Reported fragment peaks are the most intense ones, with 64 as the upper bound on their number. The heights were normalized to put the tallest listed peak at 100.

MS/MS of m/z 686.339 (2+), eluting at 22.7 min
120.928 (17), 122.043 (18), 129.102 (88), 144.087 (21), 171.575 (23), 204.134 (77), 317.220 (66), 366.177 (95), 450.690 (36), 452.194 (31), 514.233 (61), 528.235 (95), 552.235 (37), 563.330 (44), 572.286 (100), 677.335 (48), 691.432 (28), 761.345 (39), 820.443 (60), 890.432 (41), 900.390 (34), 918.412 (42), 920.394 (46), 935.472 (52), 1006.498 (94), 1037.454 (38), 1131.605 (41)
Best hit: DLHADHAASHIGK
Posterior probability: 99%
Calculated monoisotopic mass: 1370.6691 Da
Explained intensity: 68%
Protein: NADH dehydrogenase (ubiquinone) complex I, assembly factor 6 (NDUFAF6, Q330K2)
Stretches of unproven order: D1-L2, H6-S9, G12-K13
What each peak is:
y1-H2O: 129.102
y2: 204.134
y3: 317.220
b3: 366.177
b10 2+: 528.235
b5: 552.235
y11 2+: 572.286
prec-H2O 2+: 677.335
y8: 820.443
b9-H2O: 900.390
b9: 918.412
y9: 935.472
y10: 1006.498
b10-H2O: 1037.454

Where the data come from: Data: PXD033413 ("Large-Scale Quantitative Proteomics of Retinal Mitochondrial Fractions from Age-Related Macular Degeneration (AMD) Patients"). The analysed material came from Homo sapiens. The sample: material: retinal pigment epithelium, organelle-enriched fraction; clinical group: early AMD (Minnesota Grading System stage 2). The digest was prepared with trypsin. The peptides were measured on Orbitrap Fusion Lumos.